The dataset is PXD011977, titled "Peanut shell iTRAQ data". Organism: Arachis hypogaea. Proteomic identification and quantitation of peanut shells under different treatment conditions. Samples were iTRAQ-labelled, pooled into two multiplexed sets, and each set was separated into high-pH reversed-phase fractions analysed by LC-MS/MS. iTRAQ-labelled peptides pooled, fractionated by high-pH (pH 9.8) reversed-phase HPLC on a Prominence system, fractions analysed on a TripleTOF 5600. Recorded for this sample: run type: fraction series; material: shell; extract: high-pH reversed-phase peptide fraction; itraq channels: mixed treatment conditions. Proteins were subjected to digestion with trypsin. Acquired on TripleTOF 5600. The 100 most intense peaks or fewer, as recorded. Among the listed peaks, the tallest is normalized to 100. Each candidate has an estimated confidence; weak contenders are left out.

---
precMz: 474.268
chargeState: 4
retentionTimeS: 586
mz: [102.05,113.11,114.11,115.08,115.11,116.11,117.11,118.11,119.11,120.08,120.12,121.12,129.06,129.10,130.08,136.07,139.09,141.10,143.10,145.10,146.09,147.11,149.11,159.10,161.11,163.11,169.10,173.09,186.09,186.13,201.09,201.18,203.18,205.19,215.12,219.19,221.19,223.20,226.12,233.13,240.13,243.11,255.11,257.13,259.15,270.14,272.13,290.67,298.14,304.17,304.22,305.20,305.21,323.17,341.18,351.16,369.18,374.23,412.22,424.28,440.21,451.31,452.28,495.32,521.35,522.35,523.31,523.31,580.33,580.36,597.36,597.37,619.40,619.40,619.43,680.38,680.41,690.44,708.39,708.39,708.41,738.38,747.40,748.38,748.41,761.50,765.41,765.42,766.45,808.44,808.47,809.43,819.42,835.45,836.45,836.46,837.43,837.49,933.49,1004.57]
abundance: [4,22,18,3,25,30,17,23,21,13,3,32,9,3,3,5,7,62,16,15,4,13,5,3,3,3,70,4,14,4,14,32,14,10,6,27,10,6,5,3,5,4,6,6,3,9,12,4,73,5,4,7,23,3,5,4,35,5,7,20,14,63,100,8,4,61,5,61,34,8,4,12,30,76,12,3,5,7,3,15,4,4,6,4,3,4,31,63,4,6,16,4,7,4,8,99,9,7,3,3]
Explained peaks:
451.31: y1+ +K[iTRAQ8plex]
522.35: y2+ +A
619.40: y3+ +P
690.44: y4+ +A
452.28: b1+ +[iTRAQ8plex]-F
523.31: b2+ +A
580.33: b3+ +G
708.39: b4+ +Q
765.42: b5+ +G
836.46: b6+ +A
747.40: b5-H2O+
748.38: b5-NH3+
819.42: b6-NH3+
424.28: a1+
495.32: a2+
129.06: int. AG
141.10: int. AP-CO
169.10: int. AP
173.09: int. AE-CO
186.09: int. GQ
201.09: int. AE
226.12: int. GAP
240.13: int. APA
298.14: int. PAE
369.18: int. APAE
440.21: int. PAEAA
102.05: Imm-E
305.21: whole tag
113.11: tag reporter
114.11: tag reporter
115.11: tag reporter
116.11: tag reporter
117.11: tag reporter
118.11: tag reporter
119.11: tag reporter
120.12: tag reporter
121.12: tag reporter
748.41: b5-H2O+ iso1
What it could be:
1. [iTRAQ8plex]-FAGQGAPAEAAPAK[iTRAQ8plex] (prob. 99%)
Formula: C71[13C]14H136N22[15N]2O24
Calculated monoisotopic mass: 1893.0570 Da
Explained intensity: 70%
Backbone bonds with an ion: 10 of 13
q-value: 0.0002
Taxon: Arachis hypogaea
Observed mass: 1893.043 Da
Order not fixed by the main ion series: P7-A10